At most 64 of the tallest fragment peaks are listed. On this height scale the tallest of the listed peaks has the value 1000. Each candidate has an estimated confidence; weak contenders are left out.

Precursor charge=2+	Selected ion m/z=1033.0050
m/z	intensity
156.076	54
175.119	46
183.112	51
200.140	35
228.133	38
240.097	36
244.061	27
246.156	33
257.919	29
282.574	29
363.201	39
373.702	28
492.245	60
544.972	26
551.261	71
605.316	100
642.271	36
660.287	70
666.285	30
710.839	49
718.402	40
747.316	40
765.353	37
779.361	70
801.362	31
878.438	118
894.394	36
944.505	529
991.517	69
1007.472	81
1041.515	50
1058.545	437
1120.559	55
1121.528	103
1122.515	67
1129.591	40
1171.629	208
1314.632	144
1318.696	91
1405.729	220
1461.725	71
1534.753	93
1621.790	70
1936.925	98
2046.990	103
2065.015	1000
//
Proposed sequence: KGEESESFLNPELLETSR
Match probability: 0.99
Precursor mass error: -2.8 ppm
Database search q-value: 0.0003
Organism: Mus musculus
Peaks accounted for: 175.119 = y1+, 200.140 = int LN-CO, 228.133 = int LN, 363.201 = y3+, 492.245 = y4+, 605.316 = y5+, 642.271 = b6-H2O+, 660.287 = b6+, 718.402 = y6+, 747.316 = b7+, 894.394 = b8+, 944.505 = y8+, 1007.472 = b9+, 1041.515 = y9-NH3+, 1058.545 = y9+, 1121.528 = b10+, 1171.629 = y10+, 1318.696 = y11+, 1405.729 = y12+, 1534.753 = y13+, 1621.790 = y14+, 1936.925 = y17+, 2065.015 = p+

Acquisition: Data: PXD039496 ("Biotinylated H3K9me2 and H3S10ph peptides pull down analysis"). Sampled organism(s): Mus musculus. Recorded for this sample: strain: EGFP-SSC cell line; material: spermatogonial stem cell lysate; time: 48 h differentiation co-culture; extract: biotin-streptavidin peptide pull-down, on-bead digest. The protease here was trypsin. Acquisition instrument: Orbitrap Fusion Lumos. The peak lists were processed by MaxQuant, which moves fragments of known charge to their 1+ m/z.